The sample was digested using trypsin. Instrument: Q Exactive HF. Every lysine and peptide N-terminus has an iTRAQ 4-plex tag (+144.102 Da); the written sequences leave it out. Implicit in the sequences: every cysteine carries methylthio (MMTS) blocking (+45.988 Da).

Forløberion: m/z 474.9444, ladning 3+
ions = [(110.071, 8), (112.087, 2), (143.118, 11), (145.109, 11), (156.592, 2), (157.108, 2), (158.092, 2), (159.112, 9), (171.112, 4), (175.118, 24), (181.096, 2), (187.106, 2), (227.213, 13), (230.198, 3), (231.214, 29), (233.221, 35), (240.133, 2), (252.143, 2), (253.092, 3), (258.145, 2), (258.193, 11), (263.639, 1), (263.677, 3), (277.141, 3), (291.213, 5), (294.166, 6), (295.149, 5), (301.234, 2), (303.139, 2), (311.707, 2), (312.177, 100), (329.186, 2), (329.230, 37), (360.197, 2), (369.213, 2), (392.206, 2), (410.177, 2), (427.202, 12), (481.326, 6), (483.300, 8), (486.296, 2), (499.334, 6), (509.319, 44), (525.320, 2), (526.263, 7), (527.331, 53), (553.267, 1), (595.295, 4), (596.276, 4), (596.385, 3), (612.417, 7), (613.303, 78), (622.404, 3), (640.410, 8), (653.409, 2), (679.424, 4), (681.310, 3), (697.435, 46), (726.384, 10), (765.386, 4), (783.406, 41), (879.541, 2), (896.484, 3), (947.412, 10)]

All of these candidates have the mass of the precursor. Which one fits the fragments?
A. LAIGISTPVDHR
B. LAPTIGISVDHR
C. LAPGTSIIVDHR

B. Matched b and y fragment ions: 10 for A, 16 for B and 9 for C.

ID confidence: very high
Assigned peaks: 110.071 imm(H), 112.087 imm(R-NH3), 143.118 int. IG-CO, 145.109 tag ion, 156.592 y2^2, 157.108 y1-H2O, 158.092 y1-NH3, 159.112 int. SV-CO, 171.112 int. IG, 175.118 y1, 187.106 int. SV, 230.198 a1, 240.133 int. GIS-H2O, 253.092 int. DH, 258.145 int. GIS, 258.193 b1, 263.639 y4^2, 294.166 y2-H2O, 295.149 y2-NH3, 301.234 a2, 312.177 y2, 329.230 b2, 369.213 int. PTIG, 392.206 y7^2, 410.177 y3-NH3, 427.202 y3, 499.334 a4, 509.319 b4-H2O, 526.263 y4, 527.331 b4, 595.295 y5-H2O, 596.276 y5-NH3, 612.417 a5, 613.303 y5, 622.404 b5-H2O, 640.410 b5, 679.424 b6-H2O, 697.435 b6, 726.384 y6, 765.386 y7-H2O, 783.406 y7, 879.541 b8-H2O, 896.484 y8